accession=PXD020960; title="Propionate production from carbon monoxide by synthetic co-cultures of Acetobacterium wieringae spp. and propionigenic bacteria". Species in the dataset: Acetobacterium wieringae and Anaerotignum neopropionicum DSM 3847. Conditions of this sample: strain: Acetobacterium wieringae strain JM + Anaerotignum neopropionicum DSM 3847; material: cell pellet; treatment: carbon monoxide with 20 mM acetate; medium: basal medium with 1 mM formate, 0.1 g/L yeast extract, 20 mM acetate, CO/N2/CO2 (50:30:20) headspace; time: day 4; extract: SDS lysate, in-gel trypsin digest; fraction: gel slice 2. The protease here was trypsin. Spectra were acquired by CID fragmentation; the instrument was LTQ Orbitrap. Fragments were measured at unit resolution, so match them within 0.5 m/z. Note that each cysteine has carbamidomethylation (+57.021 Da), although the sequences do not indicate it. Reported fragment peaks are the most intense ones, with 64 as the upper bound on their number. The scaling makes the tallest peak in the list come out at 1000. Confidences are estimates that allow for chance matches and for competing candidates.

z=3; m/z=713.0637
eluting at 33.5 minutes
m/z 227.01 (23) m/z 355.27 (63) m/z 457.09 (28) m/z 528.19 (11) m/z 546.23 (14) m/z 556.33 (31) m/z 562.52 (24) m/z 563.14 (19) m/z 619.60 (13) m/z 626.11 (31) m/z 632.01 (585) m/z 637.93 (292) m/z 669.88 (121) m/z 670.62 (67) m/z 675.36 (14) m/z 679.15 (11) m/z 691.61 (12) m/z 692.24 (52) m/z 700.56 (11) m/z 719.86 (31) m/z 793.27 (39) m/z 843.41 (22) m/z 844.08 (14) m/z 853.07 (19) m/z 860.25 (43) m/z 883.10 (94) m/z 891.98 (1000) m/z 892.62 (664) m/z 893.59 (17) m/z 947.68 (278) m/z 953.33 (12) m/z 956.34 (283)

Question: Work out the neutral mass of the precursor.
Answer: Taking the proton mass 1.00728 off the m/z and then multiplying by 3 gives 2136.169 Da.

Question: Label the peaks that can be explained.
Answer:
| m/z | ion |
|---|---|
| 355.27 | b3 |
| 637.93 | y17(3+) |
| 669.88 | y12(2+) |
| 719.86 | y13(2+) |
| 793.27 | y14(2+) |
| 843.41 | y15(2+) |
| 883.10 | y16-18(2+) |
| 891.98 | y16(2+) |
| 956.34 | y17(2+) |

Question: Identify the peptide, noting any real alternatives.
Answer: {"LIQPTFVTM[Oxidation]HPVEISPLAK": "very strong"}

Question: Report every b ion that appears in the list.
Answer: b3.